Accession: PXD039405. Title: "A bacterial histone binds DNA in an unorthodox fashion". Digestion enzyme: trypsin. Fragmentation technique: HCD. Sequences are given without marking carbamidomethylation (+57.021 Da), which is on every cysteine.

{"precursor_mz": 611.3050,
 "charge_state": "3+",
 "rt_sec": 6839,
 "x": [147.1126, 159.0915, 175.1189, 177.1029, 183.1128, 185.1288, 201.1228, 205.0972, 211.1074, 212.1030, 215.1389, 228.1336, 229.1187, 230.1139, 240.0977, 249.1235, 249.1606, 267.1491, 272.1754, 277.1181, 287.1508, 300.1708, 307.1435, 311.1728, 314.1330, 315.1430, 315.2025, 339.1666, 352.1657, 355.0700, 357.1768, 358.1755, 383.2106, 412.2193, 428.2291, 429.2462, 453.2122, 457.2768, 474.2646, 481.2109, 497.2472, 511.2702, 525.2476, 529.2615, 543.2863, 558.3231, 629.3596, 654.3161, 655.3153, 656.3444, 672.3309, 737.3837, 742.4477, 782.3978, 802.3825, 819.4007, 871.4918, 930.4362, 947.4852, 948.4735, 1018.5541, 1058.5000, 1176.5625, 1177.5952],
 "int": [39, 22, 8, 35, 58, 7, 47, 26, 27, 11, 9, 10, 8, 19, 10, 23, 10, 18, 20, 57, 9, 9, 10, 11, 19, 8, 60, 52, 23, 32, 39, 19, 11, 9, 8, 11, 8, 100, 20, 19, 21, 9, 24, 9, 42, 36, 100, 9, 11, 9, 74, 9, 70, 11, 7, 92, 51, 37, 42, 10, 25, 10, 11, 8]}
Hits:
- EVQWLTQQFENNPAK	0.99
Error: +1.7 ppm; Intensity explained: 38%; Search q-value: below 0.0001; Order not fixed by the main ion series: E1-V2, W4-L5, T6-Q8, P13-A14
Fragment ions:
y7 819.4007
y6 672.3309
y3 315.2025
b3-H2O 339.1666
a2 201.1228
y5 543.2863
y1 147.1126
b3 357.1768
y8-NH3 930.4362
b2-H2O 211.1074
b4-H2O 525.2476
immonium W 159.0915
y4 429.2462
y10 1176.5625
y9-NH3 1058.5000
y9-H2O²⁺ 529.2615
y4-NH3 412.2193
b5 656.3444
y6-H2O 654.3161
b2 229.1187
QWL internal 428.2291